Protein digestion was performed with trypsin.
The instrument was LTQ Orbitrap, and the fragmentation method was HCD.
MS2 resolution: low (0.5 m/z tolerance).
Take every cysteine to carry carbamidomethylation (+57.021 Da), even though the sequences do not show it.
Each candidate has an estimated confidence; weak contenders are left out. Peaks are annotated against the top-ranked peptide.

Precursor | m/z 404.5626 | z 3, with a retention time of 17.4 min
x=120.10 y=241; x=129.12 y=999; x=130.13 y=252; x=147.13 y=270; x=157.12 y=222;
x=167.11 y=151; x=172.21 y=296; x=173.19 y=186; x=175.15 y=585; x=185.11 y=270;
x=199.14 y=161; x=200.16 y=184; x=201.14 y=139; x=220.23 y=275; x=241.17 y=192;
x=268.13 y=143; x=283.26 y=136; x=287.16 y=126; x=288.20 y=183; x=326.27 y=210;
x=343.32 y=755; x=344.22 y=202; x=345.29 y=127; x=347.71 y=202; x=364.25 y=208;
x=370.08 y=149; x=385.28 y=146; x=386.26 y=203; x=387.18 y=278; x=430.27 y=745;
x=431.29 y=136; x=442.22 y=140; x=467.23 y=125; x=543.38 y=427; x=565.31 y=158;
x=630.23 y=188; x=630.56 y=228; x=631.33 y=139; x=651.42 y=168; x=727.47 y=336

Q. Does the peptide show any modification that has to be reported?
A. No.

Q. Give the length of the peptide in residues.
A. It has 12 residues.

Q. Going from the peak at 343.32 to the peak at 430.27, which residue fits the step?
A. Spacing 86.95 -> serine (S), residue mass 87.03.

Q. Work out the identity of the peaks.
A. 175.15 -> y(1)+ +R; 343.32 -> y(3)+ +PA; 430.27 -> y(4)+ +S; 543.38 -> y(5)+ +L; 727.47 -> y(7)+ +PS; 364.25 -> y(7)++; 200.16 -> b(2)+ +AK; 287.16 -> b(3)+ +S; 157.12 -> y(1)-H2O+; 651.42 -> b(7)-H2O+; 172.21 -> a(2)+ or y(3)++; 326.27 -> y(3)-NH3+ or b(7)-H2O++; 431.29 -> y(4)+ 13C

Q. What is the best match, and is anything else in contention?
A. AKSPTPSLSPAR
Est. probability: 0.99

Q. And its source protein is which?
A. Serine/arginine repetitive matrix protein 1 (Srrm1, Q52KI8), residues 830 to 841.

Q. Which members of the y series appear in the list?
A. y1, y3, y4, y5 and y7.

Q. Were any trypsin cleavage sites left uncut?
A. 1, C-terminal to K2.